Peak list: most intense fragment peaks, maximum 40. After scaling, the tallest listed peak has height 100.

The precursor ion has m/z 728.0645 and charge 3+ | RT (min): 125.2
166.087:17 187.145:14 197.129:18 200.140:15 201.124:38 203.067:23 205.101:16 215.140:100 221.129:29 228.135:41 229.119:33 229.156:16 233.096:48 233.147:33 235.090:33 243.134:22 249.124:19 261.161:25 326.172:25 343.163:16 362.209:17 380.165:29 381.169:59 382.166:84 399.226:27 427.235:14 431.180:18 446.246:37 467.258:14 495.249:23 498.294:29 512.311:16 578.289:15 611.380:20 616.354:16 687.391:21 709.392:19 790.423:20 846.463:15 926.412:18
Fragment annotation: {"y_2": 261.161, "y_14++": 846.463, "b_2": 243.134, "b_3-H2O": 326.172, "a_2": 215.140}
Putative peptide: ELTFLDLNIQQIEHLNNK, 0.35

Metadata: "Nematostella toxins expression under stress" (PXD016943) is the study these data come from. The sample material stems from Nematostella vectensis. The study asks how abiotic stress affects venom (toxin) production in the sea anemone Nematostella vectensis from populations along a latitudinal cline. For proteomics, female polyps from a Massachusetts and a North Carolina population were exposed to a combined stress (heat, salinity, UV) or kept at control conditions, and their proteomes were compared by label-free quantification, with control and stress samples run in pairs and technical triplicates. Sample details: material: whole polyps (3 females pooled); strain: North Carolina population; treatment: control (20 °C, normal conditions). Proteins were proteolysed with trypsin. Recorded with HCD fragmentation (instrument: Q Exactive).